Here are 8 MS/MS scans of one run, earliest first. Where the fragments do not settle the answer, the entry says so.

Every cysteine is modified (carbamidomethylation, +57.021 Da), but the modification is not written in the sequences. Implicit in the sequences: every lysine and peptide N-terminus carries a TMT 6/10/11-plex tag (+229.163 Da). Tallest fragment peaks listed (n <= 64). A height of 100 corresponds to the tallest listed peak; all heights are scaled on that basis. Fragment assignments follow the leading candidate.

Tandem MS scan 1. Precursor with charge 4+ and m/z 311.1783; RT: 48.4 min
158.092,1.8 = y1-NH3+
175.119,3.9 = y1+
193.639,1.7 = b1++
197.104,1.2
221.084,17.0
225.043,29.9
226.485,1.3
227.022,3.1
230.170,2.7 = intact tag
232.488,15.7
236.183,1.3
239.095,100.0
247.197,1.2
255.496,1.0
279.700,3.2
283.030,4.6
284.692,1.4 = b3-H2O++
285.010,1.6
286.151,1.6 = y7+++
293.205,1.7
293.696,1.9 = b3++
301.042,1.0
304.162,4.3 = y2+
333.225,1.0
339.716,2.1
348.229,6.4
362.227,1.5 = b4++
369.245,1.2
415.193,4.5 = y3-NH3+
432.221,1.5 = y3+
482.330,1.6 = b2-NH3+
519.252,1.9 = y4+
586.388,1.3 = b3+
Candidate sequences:
1. RLSHSQER (90%)
Protein's organism: Homo sapiens

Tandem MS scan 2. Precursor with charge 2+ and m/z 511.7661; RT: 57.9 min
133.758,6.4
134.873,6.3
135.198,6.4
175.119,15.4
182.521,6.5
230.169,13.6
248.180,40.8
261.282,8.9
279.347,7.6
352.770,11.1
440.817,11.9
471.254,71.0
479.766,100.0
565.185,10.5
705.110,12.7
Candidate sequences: unidentified

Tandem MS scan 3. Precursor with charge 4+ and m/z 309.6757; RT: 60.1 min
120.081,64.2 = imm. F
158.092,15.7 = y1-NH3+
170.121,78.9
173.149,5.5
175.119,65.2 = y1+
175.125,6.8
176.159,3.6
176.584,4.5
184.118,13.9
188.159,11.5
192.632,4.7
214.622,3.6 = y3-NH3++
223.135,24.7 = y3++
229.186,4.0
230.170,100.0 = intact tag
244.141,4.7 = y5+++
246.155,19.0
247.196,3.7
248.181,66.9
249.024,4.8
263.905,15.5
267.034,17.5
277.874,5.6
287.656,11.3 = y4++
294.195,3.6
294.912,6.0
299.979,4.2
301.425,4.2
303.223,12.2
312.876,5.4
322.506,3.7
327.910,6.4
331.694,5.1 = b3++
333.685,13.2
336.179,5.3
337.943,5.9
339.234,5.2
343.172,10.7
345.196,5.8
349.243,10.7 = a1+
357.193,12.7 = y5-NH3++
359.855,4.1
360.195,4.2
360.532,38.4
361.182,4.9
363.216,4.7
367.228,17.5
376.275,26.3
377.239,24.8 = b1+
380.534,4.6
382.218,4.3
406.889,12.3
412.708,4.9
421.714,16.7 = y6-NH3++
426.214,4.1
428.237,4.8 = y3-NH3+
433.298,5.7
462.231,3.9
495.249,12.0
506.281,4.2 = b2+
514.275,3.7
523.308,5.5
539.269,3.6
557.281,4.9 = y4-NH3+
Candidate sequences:
1. FERENRR (80%)
2. another sequence or form (20%)

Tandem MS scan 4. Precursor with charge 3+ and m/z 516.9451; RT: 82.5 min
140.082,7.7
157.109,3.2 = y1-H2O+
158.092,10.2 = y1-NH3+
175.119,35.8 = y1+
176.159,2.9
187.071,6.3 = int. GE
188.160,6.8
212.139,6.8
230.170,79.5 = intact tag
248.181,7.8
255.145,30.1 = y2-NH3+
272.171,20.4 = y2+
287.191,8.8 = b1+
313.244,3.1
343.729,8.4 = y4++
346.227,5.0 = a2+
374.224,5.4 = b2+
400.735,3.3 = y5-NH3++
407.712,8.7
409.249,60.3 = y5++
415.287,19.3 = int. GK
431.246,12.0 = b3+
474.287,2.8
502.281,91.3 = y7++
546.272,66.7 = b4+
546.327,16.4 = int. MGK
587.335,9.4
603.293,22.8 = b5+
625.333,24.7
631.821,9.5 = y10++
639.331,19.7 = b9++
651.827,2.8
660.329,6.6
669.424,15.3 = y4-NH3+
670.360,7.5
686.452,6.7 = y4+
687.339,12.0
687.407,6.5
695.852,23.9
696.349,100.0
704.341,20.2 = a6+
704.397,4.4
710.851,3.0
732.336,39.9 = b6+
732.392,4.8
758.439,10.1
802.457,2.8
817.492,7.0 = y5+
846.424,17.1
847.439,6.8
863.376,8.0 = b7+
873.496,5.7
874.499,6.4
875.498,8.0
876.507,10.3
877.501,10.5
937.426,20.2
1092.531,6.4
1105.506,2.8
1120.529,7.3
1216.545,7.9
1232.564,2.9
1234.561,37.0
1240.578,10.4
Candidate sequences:
1. GSGDGEMGKPR (99%)
Protein's organism: Homo sapiens

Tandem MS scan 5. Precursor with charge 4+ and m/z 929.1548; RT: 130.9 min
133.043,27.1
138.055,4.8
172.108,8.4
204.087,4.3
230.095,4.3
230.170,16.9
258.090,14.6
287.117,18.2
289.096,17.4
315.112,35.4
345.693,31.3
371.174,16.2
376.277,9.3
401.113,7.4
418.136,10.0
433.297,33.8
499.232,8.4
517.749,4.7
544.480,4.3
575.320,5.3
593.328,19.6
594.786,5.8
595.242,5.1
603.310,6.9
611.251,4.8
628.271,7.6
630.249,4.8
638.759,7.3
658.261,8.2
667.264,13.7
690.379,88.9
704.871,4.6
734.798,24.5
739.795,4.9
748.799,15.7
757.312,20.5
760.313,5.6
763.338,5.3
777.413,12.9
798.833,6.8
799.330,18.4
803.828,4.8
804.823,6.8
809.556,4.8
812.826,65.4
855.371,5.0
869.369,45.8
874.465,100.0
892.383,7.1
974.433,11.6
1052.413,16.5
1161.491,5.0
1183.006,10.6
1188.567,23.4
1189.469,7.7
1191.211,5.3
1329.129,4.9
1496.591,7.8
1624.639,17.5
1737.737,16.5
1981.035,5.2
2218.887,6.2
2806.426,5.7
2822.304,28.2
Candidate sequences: no peptide assigned

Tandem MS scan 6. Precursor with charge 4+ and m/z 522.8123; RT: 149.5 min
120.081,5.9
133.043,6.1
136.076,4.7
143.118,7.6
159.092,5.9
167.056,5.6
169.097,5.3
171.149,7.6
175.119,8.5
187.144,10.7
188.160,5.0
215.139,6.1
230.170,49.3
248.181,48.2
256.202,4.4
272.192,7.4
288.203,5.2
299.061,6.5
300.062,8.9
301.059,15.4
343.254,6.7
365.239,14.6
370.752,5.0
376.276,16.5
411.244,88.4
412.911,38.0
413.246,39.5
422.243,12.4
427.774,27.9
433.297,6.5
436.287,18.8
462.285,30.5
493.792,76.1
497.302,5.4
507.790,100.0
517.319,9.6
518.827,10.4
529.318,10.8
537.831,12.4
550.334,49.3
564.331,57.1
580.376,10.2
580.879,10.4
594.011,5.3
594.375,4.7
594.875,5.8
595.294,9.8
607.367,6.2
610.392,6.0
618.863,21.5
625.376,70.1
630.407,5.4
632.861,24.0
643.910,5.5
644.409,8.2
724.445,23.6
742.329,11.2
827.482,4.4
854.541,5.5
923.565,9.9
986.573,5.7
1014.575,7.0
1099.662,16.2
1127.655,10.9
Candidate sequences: unidentified

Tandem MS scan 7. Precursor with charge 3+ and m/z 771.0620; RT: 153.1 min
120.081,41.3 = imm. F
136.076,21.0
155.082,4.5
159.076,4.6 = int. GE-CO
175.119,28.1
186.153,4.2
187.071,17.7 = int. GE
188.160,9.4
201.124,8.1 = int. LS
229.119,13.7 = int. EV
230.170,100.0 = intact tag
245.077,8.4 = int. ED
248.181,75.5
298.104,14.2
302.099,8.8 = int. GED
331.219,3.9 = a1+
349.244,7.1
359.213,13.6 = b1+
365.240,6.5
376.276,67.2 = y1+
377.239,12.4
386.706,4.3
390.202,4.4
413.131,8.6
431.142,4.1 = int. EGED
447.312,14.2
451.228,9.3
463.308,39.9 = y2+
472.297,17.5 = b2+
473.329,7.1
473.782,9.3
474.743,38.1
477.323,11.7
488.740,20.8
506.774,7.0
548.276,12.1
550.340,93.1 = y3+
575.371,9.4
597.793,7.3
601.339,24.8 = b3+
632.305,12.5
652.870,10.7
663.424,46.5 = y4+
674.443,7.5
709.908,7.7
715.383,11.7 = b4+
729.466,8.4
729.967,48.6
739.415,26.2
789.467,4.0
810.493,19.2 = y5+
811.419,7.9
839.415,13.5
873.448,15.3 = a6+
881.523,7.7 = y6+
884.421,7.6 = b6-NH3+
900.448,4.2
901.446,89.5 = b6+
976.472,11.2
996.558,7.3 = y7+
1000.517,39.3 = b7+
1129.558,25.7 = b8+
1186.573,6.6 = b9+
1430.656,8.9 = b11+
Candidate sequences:
1. ELENGEVEGEDAFLSSK (99%)
Protein's organism: Homo sapiens

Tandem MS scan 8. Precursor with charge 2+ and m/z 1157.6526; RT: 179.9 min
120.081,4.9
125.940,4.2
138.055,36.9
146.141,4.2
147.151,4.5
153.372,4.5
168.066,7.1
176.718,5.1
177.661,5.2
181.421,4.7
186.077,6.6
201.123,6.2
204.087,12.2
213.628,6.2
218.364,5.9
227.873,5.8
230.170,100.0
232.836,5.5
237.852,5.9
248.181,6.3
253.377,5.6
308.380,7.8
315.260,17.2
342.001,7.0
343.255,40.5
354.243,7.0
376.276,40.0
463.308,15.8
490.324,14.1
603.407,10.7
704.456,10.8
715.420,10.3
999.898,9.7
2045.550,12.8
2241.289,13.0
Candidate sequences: unidentified

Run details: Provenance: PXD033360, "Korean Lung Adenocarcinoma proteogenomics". The sample comes from Homo sapiens. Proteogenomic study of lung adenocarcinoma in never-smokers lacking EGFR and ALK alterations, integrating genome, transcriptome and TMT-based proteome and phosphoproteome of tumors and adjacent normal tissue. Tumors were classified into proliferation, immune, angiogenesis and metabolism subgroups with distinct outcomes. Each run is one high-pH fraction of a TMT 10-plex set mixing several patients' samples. Cryo-pulverized tissue lysed in 8 M urea, reduced, alkylated, LysC/trypsin digested, TMT 10-plex labelled, high-pH reversed-phase fractionated (24 fractions), nanoLC C18 50 cm, 180 min gradient, Q Exactive DDA HCD. The sample: material: lung tissue; clinical group: never-smoker lung adenocarcinoma without EGFR or ALK alteration; extract: tryptic peptides, high-pH reversed-phase fraction, global proteome; fraction: 8. Proteolysis was carried out with trypsin. Precursors were fragmented using HCD; instrument: Q Exactive.